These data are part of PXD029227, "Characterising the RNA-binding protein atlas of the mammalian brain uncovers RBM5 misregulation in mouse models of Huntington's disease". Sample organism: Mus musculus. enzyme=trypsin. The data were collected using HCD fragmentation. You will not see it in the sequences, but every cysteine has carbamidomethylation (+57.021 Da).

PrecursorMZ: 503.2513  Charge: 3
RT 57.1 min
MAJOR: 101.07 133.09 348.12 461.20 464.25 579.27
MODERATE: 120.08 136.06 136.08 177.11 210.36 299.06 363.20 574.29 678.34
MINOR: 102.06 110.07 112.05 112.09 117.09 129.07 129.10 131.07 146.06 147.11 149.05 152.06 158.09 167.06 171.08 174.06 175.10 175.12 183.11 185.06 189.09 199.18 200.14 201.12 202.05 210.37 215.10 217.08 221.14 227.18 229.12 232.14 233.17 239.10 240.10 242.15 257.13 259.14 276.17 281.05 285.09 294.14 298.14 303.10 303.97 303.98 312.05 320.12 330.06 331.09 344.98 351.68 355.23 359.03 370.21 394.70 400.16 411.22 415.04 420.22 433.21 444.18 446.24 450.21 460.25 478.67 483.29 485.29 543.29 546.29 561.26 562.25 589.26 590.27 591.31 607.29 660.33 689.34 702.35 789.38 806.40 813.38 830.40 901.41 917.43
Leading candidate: W[Dioxidation]ELLQQVDTSTR
Conf.: fairly confident, 90%
PTMs: dioxidation on W1
Theoretical neutral mass: 1506.7314 Da
Mass error: +0.4 ppm
Matched intensity: 49%
Protein: Keratin, type II cytoskeletal 1 (KRT1, P04264)
Order not shown by the fragments: W1-E2
Annotation: Imm-Q 101.07 | Imm-E 102.06 | Imm-R-NH3 112.09 | y1-NH3 158.09 | int(TS-H2O) 171.08 | y1 175.12 | int(TS) 189.09 | int(LL-CO) 199.18 | int(VD) 215.10 | int(DT) 217.08 | int(LL) 227.18 | int(LQ) 242.15 | int(QQ) 257.13 | y2-NH3 259.14 | y2 276.17 | a2 320.12 | b2 348.12 | int(LLQ) 355.23 | y3 363.20 | int(LQQ) 370.21 | y7-H2O^2+ 394.70 | a3 433.21 | y4-H2O 446.24 | b3 461.20 | y4 464.25 | int(LLQQ) 483.29 | a4 546.29 | y5-H2O 561.26 | y5-NH3 562.25 | b4 574.29 | y5 579.27 | y6-H2O 660.33 | y6 678.34 | b5 702.35 | y7-NH3 789.38 | y7 806.40 | b6-NH3 813.38 | b6 830.40 | y8-NH3 917.43